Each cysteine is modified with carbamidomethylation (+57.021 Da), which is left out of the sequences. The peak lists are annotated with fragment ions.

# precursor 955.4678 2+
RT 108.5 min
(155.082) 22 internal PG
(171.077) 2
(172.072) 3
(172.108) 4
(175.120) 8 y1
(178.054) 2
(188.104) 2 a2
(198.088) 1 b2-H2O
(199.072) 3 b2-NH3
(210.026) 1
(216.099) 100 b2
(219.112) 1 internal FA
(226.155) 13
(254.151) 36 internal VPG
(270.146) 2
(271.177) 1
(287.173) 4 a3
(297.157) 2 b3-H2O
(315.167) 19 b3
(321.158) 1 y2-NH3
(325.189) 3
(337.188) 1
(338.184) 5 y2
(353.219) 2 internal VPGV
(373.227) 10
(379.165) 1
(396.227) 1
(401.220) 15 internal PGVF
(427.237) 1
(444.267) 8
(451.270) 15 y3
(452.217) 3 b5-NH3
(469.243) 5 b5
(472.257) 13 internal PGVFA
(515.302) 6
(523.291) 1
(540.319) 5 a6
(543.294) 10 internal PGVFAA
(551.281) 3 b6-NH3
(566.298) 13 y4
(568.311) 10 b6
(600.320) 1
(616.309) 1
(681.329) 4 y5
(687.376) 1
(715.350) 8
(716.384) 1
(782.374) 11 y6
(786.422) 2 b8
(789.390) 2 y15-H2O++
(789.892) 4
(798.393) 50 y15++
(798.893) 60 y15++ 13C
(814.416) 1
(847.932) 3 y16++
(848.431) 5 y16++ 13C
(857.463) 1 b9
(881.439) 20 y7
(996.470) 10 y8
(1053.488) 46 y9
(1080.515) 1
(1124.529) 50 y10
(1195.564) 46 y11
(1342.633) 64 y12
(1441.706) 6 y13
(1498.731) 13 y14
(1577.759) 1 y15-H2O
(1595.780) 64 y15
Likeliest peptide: TNVPGVFAAGDVTDDIYR, near certain, 99%
Modified residues: none
Calculated mass: 1908.9218 Da
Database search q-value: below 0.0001

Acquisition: The protease used was trypsin. Instrument for these spectra: Q Exactive.